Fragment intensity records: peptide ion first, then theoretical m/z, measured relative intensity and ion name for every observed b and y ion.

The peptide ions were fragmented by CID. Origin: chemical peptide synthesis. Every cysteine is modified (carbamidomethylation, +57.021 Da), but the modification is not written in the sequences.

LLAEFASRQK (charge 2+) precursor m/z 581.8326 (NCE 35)
```text
[468.749, 999] y8(2+)
[518.305, 539] y4
[525.291, 507] y9(2+)
[736.410, 460] y6
[936.490, 428] y8
[574.324, 349] b5
[1016.552, 301] b9
[227.175, 222] b2
[865.453, 190] y7
[508.780, 174] b9(2+)
[589.342, 174] y5
[888.494, 127] b8
[433.230, 111] y7(2+)
[275.171, 79] y2
[298.213, 79] b3
[368.709, 79] y6(2+)
[427.255, 79] b4
[645.361, 63] b6
[431.272, 48] y3
[732.393, 32] b7
[295.174, 16] y5(2+)
```

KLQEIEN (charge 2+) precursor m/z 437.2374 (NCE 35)
```text
[741.414, 999] b6
[612.372, 532] b5
[370.245, 456] b3
[504.230, 413] y4
[262.103, 239] y2
[133.061, 185] y1
[371.211, 152] b6(2+)
[499.287, 141] b4
[375.187, 98] y3
[632.289, 98] y5
[242.186, 76] b2
```

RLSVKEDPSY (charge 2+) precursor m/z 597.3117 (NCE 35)
```text
[828.457, 999] b7
[366.166, 470] y3
[506.775, 350] b9(2+)
[269.113, 90] y2
[584.388, 90] b5
[713.430, 90] b6
[182.081, 80] y1
[414.732, 70] b7(2+)
[463.259, 70] b8(2+)
[456.293, 60] b4
[481.193, 40] y4
[738.330, 30] y6
[357.224, 20] b3
[925.510, 20] b8
[1012.542, 20] b9
[270.192, 10] b2
[419.203, 10] y7(2+)
[1037.515, 10] y9
```

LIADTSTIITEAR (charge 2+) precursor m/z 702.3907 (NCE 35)
```text
[589.330, 999] y5
[1177.606, 909] y11
[803.462, 639] y7
[890.494, 529] y8
[476.246, 470] y4
[991.542, 320] y9
[1106.569, 290] y10
[815.451, 270] b8
[601.319, 260] b6
[928.535, 200] b9
[514.287, 180] b5
[227.175, 160] b2
[246.156, 130] y2
[375.199, 100] y3
[413.239, 100] b4
[645.849, 100] y12(2+)
[298.213, 70] b3
[496.275, 70] y9(2+)
[1158.625, 70] b11
[1029.583, 60] b10
[553.788, 30] y10(2+)
[1229.662, 30] b12
```

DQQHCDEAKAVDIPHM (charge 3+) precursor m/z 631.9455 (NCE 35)
```text
[699.291, 999] b12(2+)
[755.833, 619] b13(2+)
[782.387, 490] y7
[497.254, 440] y4
[984.348, 420] b8
[384.170, 400] y3
[913.310, 370] b7
[592.243, 360] b10(2+)
[491.263, 290] y9(2+)
[287.117, 260] y2
[784.268, 260] b6
[711.349, 250] y6
[761.842, 250] y13(2+)
[612.281, 240] y5
[555.784, 230] y10(2+)
[641.778, 220] b11(2+)
[613.298, 210] y11(2+)
[693.313, 210] y12(2+)
[556.725, 200] b9(2+)
[804.360, 180] b14(2+)
[872.889, 140] b15(2+)
[825.872, 130] y14(2+)
[455.744, 100] y8(2+)
[509.210, 80] b4
[244.093, 60] b2
[669.241, 50] b5
[372.151, 30] b3
[457.159, 30] b7(2+)
[910.482, 30] y8
[1112.443, 30] b9
[249.131, 20] y4(2+)
[391.697, 20] y7(2+)
[392.638, 20] b6(2+)
[889.901, 20] y15(2+)
[981.519, 20] y9
```

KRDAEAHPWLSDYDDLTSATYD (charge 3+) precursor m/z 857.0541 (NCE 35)
```text
[1137.027, 999] b20(2+)
[1086.503, 770] b19(2+)
[1007.469, 459] b17(2+)
[956.945, 426] b16(2+)
[1050.985, 262] b18(2+)
[900.403, 213] b15(2+)
[404.707, 180] b7(2+)
[602.815, 164] b10(2+)
[703.844, 164] b12(2+)
[842.889, 164] b14(2+)
[808.406, 131] b7
[297.108, 115] y2
[398.156, 115] y3
[657.273, 98] y6
[600.310, 82] b5
[770.357, 65] y7
[785.376, 65] b13(2+)
[1218.559, 65] b21(2+)
[469.193, 49] y4
[546.273, 49] b9(2+)
[556.225, 49] y5
[1761.749, 49] y15
[400.230, 33] b3
[453.233, 33] b8(2+)
[646.331, 33] b11(2+)
[671.347, 33] b6
[985.426, 33] y17(2+)
[1085.466, 33] y19(2+)
[1163.474, 33] y10
[1365.533, 33] y12
[300.659, 16] b5(2+)
[885.384, 16] y8
```

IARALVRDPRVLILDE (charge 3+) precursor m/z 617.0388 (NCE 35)
```text
[448.277, 999] b8(2+)
[954.562, 320] y8
[412.267, 90] b4
[390.764, 40] b7(2+)
[851.528, 20] b15(2+)
[535.298, 10] y9(2+)
[602.340, 10] y5
[624.419, 10] b6
```

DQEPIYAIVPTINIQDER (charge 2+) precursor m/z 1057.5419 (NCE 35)
```text
[1085.559, 999] y9
[1029.525, 480] b9
[1184.627, 350] y10
[930.457, 200] b8
[1297.711, 110] y11
[774.374, 100] y6
[1368.748, 100] y12
[871.478, 70] y15(2+)
[817.373, 60] b7
[746.336, 40] b6
[1340.710, 40] b12
[1531.812, 40] y13
[935.999, 20] y16(2+)
[547.247, 10] y4
[583.272, 10] b5
[887.458, 10] y7
[988.506, 10] y8
[1741.948, 10] y15
```